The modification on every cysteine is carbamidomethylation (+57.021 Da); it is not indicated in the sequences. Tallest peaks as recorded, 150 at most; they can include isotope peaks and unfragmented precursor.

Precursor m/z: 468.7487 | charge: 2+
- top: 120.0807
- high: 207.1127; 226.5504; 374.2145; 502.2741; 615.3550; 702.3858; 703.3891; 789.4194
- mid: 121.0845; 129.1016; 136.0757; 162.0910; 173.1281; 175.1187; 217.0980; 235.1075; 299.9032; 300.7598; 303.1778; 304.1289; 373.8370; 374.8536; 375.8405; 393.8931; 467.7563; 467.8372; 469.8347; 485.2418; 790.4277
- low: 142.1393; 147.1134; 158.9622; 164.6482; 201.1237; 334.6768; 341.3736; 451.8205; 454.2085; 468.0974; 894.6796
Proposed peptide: FSSIQAQR - firm
Modified residues: none
Formula: C40H65N13O13
Calculated monoisotopic mass: 935.4825 Da
Precursor error: +0.4 ppm
Order taken from the database: none
Fragment assignments: 120.0807 (immonium F); 121.0845 (immonium F M+1); 173.1281 (int SI-CO); 175.1187 (y1); 201.1237 (int SI); 207.1127 (a2); 217.0980 (b2-H2O); 235.1075 (b2); 303.1778 (y2); 304.1289 (b3-H2O); 374.2145 (y3); 485.2418 (y4-NH3); 502.2741 (y4); 615.3550 (y5); 702.3858 (y6); 703.3891 (y6 M+1); 789.4194 (y7); 790.4277 (y7 M+1)

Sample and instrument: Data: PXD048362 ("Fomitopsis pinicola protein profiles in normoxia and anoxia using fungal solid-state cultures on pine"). The sample was sourced from Fomitopsis pinicola. The peptides come from proteins digested with trypsin. Analysis was carried out on Orbitrap Exploris 480.